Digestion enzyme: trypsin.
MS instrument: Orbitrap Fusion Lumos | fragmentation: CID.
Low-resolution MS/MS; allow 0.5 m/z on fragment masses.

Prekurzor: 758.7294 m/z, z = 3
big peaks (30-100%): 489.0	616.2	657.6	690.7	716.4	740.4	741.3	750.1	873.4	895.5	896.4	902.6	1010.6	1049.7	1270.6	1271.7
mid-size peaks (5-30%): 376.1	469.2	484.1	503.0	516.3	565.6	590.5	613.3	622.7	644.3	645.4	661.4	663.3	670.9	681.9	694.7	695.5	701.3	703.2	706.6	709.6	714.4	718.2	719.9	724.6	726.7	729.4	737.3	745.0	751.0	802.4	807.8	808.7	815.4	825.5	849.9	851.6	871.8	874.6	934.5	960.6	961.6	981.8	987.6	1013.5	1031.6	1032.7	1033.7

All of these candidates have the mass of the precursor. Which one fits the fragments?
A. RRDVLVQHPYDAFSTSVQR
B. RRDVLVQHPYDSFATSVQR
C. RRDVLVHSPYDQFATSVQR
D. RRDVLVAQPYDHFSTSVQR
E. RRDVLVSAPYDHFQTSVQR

Choice B, RRDVLVQHPYDSFATSVQR.

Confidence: very strong
Assignments:
| m/z | ion |
|---|---|
| 489.0 | y4 |
| 503.0 | b8++ |
| 590.5 | y5 |
| 644.3 | y6-NH3 |
| 661.4 | y6 |
| 690.7 | b11++ |
| 807.8 | b13++ |
| 808.7 | y7 |
| 895.5 | y8 |
| 896.4 | y8 isotope |
| 981.8 | y17++ |
| 987.6 | b8-NH3 |
| 1010.6 | y9 |
| 1270.6 | y11 |
| 1271.7 | y11 isotope |